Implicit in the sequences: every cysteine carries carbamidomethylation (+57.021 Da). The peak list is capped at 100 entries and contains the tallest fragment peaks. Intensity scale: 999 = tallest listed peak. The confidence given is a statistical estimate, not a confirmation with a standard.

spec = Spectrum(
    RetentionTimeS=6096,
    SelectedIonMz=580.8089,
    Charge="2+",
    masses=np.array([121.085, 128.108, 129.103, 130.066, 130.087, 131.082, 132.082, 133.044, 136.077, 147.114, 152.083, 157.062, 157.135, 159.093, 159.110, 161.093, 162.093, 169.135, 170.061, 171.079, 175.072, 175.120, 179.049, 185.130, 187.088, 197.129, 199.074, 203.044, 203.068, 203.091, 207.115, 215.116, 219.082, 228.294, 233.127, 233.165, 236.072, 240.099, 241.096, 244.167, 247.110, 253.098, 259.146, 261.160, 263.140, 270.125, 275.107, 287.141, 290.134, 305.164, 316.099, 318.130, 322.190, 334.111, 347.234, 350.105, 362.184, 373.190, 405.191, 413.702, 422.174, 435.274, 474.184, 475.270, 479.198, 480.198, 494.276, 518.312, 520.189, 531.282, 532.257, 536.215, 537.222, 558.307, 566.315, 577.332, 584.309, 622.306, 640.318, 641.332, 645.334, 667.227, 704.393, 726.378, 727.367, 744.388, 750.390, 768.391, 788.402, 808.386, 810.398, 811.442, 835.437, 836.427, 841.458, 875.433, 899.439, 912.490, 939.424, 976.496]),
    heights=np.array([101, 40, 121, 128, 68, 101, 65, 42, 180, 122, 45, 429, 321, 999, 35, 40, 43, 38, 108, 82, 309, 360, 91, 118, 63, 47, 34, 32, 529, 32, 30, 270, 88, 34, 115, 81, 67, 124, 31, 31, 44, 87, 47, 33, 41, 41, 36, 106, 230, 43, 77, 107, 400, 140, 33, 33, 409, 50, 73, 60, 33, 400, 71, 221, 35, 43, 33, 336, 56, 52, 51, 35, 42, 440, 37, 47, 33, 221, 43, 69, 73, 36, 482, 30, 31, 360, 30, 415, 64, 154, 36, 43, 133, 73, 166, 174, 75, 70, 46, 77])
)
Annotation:
m/z 147.114: y1 +K
m/z 347.234: y3 +SI
m/z 494.276: y4 +M(+15.99)
m/z 641.332: y5 +F
m/z 788.402: y6 +F
m/z 875.433: y7 +S
m/z 976.496: y8 +T
m/z 185.130: b2 +AL
m/z 129.103: y1-H2O
m/z 130.087: y1-NH3
m/z 811.442: y7-CH4SO
m/z 912.490: y8-CH4SO
m/z 750.390: b7-CH4SO
m/z 157.135: a2
Top hit: ALTSFFM(+15.99)SIK
Assignment confidence: 0.90
Molecular formula: C54H85N11O15S
Calculated monoisotopic mass: 1159.5947 Da
Explained intensity: 11%
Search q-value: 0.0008

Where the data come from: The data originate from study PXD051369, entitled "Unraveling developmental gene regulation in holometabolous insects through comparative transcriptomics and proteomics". The sample under study is from Bombyx mori. Experimental condition: material: whole animal; time: egg, freshly laid (white); stage: egg. The digest was prepared with trypsin. The mass spectrometer used was Orbitrap Exploris 480, with HCD as the fragmentation method.